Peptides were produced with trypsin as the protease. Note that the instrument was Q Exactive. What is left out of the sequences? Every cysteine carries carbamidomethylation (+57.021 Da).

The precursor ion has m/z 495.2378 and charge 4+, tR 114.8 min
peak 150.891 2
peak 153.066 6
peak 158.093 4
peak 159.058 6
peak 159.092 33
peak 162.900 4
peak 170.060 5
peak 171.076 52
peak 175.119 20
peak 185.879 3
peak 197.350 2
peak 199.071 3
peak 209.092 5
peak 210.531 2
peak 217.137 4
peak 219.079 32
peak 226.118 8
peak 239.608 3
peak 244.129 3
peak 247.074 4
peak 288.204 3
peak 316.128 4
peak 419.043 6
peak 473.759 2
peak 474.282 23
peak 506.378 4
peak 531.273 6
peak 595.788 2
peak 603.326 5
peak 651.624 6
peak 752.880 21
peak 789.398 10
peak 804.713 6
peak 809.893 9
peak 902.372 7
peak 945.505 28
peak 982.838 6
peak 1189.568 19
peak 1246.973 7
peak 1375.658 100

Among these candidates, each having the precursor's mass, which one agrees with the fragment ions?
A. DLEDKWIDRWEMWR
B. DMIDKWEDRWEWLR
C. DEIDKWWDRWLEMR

Candidate B. Counting the matched b and y ions gives 1 for A, 10 for B and 1 for C.

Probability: 99%
Annotation:
  175.119 y(1)
  288.204 y(2)
  474.282 y(3)
  603.326 y(4)
  789.398 y(5)
  945.505 y(6)
  1189.568 y(8)
  1375.658 y(9)
  809.893 y(11)++
  247.074 b(2)
  158.093 y(1)-NH3
  219.079 a(2)
  244.129 internal DK
  316.128 internal WE
  159.092 immonium W